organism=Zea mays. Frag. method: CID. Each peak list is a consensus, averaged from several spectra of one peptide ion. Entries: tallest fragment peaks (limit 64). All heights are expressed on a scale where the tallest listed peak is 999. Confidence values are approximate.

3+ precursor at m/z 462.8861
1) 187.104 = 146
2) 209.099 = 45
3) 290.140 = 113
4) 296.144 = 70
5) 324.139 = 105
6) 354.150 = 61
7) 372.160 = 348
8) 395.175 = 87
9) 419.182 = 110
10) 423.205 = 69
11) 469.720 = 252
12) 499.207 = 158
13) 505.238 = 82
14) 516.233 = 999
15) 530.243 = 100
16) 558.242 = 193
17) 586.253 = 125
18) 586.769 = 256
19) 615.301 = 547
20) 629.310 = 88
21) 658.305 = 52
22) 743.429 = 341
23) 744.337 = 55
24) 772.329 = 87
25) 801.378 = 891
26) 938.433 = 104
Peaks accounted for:
* 290.140 = y2
* 419.182 = y3
* 516.233 = y4
* 615.301 = y5
* 801.378 = y6
* 938.433 = y7
* 469.720 = y7++
* 505.238 = y8++
* 586.769 = y9++
* 586.253 = b5
* 772.329 = b6
* 499.207 = y4-NH3
* 187.104 = a2
* 744.337 = a6
* 209.099 = internal AH
* 296.144 = internal HW-CO
* 324.139 = internal HW
* 372.160 = internal YAH
* 395.175 = internal AHW
* 423.205 = internal HWV
* 558.242 = internal YAHW
Leading candidate: DVYAHWVPEDR
Confidence: near certain
Modified residues: none; Chemical formula: C63H87N17O19; Order taken from the database: D1-V2, D10-R11